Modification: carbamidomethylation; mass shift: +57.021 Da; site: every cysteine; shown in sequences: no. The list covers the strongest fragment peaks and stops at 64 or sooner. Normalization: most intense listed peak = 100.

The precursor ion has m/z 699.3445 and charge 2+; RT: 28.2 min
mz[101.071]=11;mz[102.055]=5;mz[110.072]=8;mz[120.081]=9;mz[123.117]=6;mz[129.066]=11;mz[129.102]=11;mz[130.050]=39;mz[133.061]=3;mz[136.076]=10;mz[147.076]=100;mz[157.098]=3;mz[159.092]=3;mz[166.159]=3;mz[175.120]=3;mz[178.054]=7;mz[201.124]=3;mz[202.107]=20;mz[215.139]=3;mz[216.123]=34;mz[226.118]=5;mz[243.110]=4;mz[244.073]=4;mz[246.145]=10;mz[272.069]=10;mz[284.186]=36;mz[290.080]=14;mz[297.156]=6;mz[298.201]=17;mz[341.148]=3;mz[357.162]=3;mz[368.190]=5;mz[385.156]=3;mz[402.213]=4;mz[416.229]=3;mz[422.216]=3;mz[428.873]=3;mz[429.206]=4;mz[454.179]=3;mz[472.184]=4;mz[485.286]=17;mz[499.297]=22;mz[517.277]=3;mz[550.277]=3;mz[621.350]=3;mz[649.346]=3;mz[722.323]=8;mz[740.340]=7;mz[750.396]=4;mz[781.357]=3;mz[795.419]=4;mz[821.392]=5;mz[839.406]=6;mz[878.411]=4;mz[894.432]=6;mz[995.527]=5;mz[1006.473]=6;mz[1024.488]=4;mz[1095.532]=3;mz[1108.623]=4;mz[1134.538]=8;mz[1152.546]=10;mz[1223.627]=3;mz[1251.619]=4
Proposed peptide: ECISIHVGQAGVQ
Confidence in the match: very high
Could also be: none found
Monoisotopic mass: 1396.6769 Da; Mass error: -1.8 ppm; Matched intensity: 54%; Backbone bonds with an ion: 9 of 12; Peptide ends: one end was not made by the enzyme
Labelled peaks:
mz[101.071]=11 [imm Q];mz[102.055]=5 [a1];mz[110.072]=8 [imm H];mz[120.081]=9 [none];mz[123.117]=6 [none];mz[129.066]=11 [y1-H2O];mz[129.102]=11 [int. VG-CO];mz[130.050]=39 [y1-NH3];mz[133.061]=3 [none];mz[136.076]=10 [none];mz[147.076]=100 [y1];mz[157.098]=3 [int. VG];mz[159.092]=3 [none];mz[166.159]=3 [none];mz[175.120]=3 [none];mz[178.054]=7 [none];mz[201.124]=3 [int. IS];mz[202.107]=20 [none];mz[215.139]=3 [none];mz[216.123]=34 [none];mz[226.118]=5 [none];mz[243.110]=4 [none];mz[244.073]=4 [none];mz[246.145]=10 [y2];mz[272.069]=10 [b2-H2O];mz[284.186]=36 [none];mz[290.080]=14 [b2];mz[297.156]=6 [none];mz[298.201]=17 [none];mz[341.148]=3 [none];mz[357.162]=3 [none];mz[368.190]=5 [none];mz[385.156]=3 [b3-H2O];mz[402.213]=4 [none];mz[416.229]=3 [none];mz[422.216]=3 [int. HVGQ];mz[428.873]=3 [none];mz[429.206]=4 [none];mz[454.179]=3 [none];mz[472.184]=4 [b4-H2O];mz[485.286]=17 [none];mz[499.297]=22 [none];mz[517.277]=3 [none];mz[550.277]=3 [none];mz[621.350]=3 [none];mz[649.346]=3 [none];mz[722.323]=8 [b6-H2O];mz[740.340]=7 [b6];mz[750.396]=4 [none];mz[781.357]=3 [none];mz[795.419]=4 [y8];mz[821.392]=5 [b7-H2O];mz[839.406]=6 [b7];mz[878.411]=4 [b8-H2O];mz[894.432]=6 [none];mz[995.527]=5 [y10];mz[1006.473]=6 [b9-H2O];mz[1024.488]=4 [b9];mz[1095.532]=3 [b10];mz[1108.623]=4 [none];mz[1134.538]=8 [b11-H2O];mz[1152.546]=10 [b11];mz[1223.627]=3 [a12];mz[1251.619]=4 [b12]

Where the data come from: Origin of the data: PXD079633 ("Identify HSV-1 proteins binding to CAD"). The sample originates from Homo sapiens. The study asks which herpes simplex virus 1 proteins bind the host enzyme CAD, which HSV-1 activates to drive pyrimidine synthesis and RelA deamidation. HEK293T cells expressing Flag-tagged CAD were infected with HSV-1, and CAD complexes were pulled down with anti-Flag beads (IgG beads as control) for LC-MS/MS identification of interacting proteins. Protease for the digest: trypsin. Instrument: Q Exactive (fragmentation by HCD).